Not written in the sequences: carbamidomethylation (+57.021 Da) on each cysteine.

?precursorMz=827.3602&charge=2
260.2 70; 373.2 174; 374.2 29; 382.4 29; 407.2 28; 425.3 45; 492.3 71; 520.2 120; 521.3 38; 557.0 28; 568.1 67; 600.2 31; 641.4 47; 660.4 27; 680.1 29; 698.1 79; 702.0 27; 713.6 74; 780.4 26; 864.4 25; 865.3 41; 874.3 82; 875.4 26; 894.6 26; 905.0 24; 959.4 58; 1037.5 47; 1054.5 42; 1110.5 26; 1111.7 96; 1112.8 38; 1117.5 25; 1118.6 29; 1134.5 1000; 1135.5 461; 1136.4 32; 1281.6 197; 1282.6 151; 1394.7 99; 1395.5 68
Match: CVLFPYGGCQGNGN(-nh3)K
Conf.: 0.30
Next best: CVLFPYGGCQGN(-nh3)GNK (prob. 0.30); CVLFPYGGCQ(-nh3)GNGNK (prob. 0.10)
Identified fragments, taking the likeliest candidate:
260.2 70 [b_2]; 373.2 174 [b_3]; 374.2 29 [b_3 isotope]; 382.4 29 [?]; 407.2 28 [?]; 425.3 45 [?]; 492.3 71 [a_4]; 520.2 120 [b_4]; 521.3 38 [b_4 isotope]; 557.0 28 [?]; 568.1 67 [y_11++]; 600.2 31 [y_6]; 641.4 47 [y_12++]; 660.4 27 [?]; 680.1 29 [?]; 698.1 79 [y_13++]; 702.0 27 [?]; 713.6 74 [?]; 780.4 26 [b_6]; 864.4 25 [?]; 865.3 41 [?]; 874.3 82 [y_9]; 875.4 26 [y_9 isotope]; 894.6 26 [b_8]; 905.0 24 [?]; 959.4 58 [?]; 1037.5 47 [y_10]; 1054.5 42 [b_9]; 1110.5 26 [?]; 1111.7 96 [?]; 1112.8 38 [?]; 1117.5 25 [y_11-NH3]; 1118.6 29 [?]; 1134.5 1000 [y_11]; 1135.5 461 [y_11 isotope]; 1136.4 32 [?]; 1281.6 197 [y_12]; 1282.6 151 [y_12 isotope]; 1394.7 99 [y_13]; 1395.5 68 [?]

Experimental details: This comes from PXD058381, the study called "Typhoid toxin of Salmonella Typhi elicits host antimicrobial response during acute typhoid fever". This sample is of Homo sapiens origin. Sample details: material: blood plasma, immunodepleted of 14 abundant proteins. The digestion used trypsin. Spectra were acquired by CID fragmentation; the instrument was LTQ Orbitrap Elite. Fragment masses are of low resolution, good to about 0.5 m/z.